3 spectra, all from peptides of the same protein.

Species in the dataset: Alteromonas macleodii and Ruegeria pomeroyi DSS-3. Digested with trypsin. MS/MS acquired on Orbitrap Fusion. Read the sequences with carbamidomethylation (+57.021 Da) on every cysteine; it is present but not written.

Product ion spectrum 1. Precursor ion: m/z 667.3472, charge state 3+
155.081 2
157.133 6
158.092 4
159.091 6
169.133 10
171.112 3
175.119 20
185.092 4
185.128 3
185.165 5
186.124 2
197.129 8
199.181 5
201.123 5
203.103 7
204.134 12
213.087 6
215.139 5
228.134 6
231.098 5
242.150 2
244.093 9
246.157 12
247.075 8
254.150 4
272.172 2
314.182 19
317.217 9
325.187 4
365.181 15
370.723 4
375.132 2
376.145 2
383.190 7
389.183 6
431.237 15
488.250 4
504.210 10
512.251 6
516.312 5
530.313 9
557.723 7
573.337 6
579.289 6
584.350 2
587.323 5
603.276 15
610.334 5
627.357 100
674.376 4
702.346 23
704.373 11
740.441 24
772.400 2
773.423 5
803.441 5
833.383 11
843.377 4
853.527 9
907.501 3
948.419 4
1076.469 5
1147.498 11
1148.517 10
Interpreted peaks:
y1+	175.119
y2+	246.157
y4+	431.237
y6+	627.357
y6++	314.182
y7+	740.441
y7++	370.723
y8+	853.527
b2+	213.087
b3+	376.145
b4+	504.210
b5+	603.276
b6+	702.346
b7+	833.383
b8+	948.419
b9+	1076.469
b10+	1147.498
y1-NH3+	158.092
y6-NH3+	610.334
a2+	185.092
AI-CO internal	157.133
PV-CO internal	169.133
AI internal	185.128
PV internal	197.129
QV internal	228.134
DQ internal	244.093
MD internal	247.075
PVG internal	254.150
MDQ internal	375.132
PYQ internal	389.183
PYQV internal	488.250
Best match: DPYQVVMDQAILPVGQAR
Confidence: 0.99
Could also be: n/a

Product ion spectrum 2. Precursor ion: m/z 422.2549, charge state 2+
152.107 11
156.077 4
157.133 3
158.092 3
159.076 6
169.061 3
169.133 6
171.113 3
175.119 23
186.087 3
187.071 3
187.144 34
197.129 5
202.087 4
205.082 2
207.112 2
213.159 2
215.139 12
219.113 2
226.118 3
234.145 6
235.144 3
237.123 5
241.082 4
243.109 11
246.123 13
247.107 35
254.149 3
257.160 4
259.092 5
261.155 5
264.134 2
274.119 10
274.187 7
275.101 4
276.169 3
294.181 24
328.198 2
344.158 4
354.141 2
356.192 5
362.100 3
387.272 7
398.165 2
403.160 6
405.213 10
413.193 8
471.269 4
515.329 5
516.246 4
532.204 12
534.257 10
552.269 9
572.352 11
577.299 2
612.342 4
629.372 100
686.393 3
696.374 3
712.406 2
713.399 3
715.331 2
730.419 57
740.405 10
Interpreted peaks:
y1+	175.119
y2+	274.187
y3+	387.272
y4+	515.329
y5+	572.352
y6+	629.372
y7+	730.419
b2+	215.139
y1-NH3+	158.092
y2-NH3+	257.160
y6-NH3+	612.342
y7-H2O+	712.406
y7-NH3+	713.399
b2-H2O+	197.129
b3-H2O+	254.149
a2+	187.144
TG internal	159.076
GQ internal	186.087
IV internal	213.159
GGQ internal	243.109
TGGQ internal	344.158
GGQI internal	356.192
Best match: LTGGQIVR
Confidence: 0.99
Could also be: n/a

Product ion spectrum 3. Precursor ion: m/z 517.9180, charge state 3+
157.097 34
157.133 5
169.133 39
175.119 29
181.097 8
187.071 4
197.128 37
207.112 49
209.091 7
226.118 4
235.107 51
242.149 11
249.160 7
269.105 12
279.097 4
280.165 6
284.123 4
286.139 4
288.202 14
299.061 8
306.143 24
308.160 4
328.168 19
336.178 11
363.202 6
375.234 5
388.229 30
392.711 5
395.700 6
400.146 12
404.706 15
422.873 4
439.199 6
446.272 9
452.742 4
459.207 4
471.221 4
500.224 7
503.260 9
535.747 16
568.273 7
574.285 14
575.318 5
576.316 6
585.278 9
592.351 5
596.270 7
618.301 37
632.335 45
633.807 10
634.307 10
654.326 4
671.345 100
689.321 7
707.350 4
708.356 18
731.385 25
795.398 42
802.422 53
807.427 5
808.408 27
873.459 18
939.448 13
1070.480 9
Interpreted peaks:
y1+	175.119
y4+	388.229
y5+	503.260
y6+	574.285
y7+	671.345
y7++	336.178
y8+	808.408
y8++	404.706
y9+	939.448
y10+	1070.480
y10++	535.747
y11++	585.278
y12++	633.807
y12+++	422.873
b2+	157.097
b3+	286.139
b14++	689.321
y7-NH3+	654.326
y8-H2O++	395.700
PAD internal	284.123
PVM internal	328.168
MMH internal	400.146
PVMM internal	459.207
PVMMH internal	596.270
y12++ 13C	634.307
Best match: GVEPVMMHPADAAAR
Confidence: 0.99
Could also be: n/a
Probably co-isolated: AGLYDAATVR (2+), giving b3+ 242.149, y3+ 375.234, y4+ 446.272, y6+ 632.335, y7+ 795.398

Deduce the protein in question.
Oxidoreductase, molybdopterin-binding protein (SPO2389, Q5LQU6, Ruegeria pomeroyi).

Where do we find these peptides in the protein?
DPYQVVMDQAILPVGQAR (492-509), GVEPVMMHPADAAAR (663-677), LTGGQIVR (679-686).

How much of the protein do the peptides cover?
The peptides cover 41 of the 760 residues, i.e. 5%.